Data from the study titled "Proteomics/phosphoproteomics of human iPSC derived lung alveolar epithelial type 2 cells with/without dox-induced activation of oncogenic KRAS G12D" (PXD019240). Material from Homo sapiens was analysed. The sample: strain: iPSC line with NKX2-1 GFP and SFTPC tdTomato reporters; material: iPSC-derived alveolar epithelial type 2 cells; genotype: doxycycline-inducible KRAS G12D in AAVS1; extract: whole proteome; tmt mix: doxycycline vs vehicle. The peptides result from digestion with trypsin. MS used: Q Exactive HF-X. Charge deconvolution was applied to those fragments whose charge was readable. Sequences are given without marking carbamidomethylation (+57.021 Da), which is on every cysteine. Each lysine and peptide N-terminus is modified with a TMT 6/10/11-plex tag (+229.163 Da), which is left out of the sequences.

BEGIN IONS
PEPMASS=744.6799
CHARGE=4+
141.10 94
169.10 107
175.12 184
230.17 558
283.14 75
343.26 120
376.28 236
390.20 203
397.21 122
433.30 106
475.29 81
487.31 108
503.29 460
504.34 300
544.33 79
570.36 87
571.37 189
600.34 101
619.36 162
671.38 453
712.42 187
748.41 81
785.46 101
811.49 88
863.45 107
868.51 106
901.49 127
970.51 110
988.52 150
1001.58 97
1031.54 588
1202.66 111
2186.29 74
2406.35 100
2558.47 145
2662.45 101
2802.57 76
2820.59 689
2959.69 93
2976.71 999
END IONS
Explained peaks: {"y1": 175.12, "tag ion": 230.17, "b1": 343.26, "b3": 571.37, "b10²⁺": 785.46}
Peptide call: LIDQQSNKLAKEEMLQMIR (prob. 0.60)
Observed mass: 2974.690 Da